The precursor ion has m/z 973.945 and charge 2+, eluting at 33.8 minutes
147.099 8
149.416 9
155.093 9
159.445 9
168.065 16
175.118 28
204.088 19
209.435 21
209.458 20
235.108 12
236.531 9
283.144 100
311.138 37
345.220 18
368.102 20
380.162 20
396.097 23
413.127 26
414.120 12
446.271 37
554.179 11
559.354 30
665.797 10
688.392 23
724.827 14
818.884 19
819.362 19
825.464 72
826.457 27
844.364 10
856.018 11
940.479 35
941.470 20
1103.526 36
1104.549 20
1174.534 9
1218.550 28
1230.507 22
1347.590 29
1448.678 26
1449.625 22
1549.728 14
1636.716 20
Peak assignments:
- 175.118: y1
- 235.108: internal FS
- 283.144: a2
- 311.138: b2
- 345.220: y3
- 380.162: b3-18
- 446.271: y4
- 559.354: y5
- 665.797: y11-17^2
- 688.392: y6
- 724.827: y12^2
- 818.884: y14^2
- 825.464: y7
- 940.479: y8
- 1448.678: y12
- 1549.728: y13
- 1636.716: y14
Assignment: YFSTTEDYDHEITGLR - secure
Modifications: none | Molecular formula: C86H123N21O31 | Monoisotopic mass: 1945.8694 Da | Matched intensity: 52% | Bond coverage: 10 of 15 | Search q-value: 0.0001 | Protein match: Pancreatic adenocarcinoma up-regulated factor (ZG16B, Q96DA0) | Position in protein: 27-42 | Species: Homo sapiens | Neutral mass: 1945.875 Da

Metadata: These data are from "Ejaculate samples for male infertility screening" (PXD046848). Species: Homo sapiens. Experimental condition: material: seminal plasma; clinical group: healthy normozoospermic fertile. Protease used: trypsin. MS used: Q Exactive HF.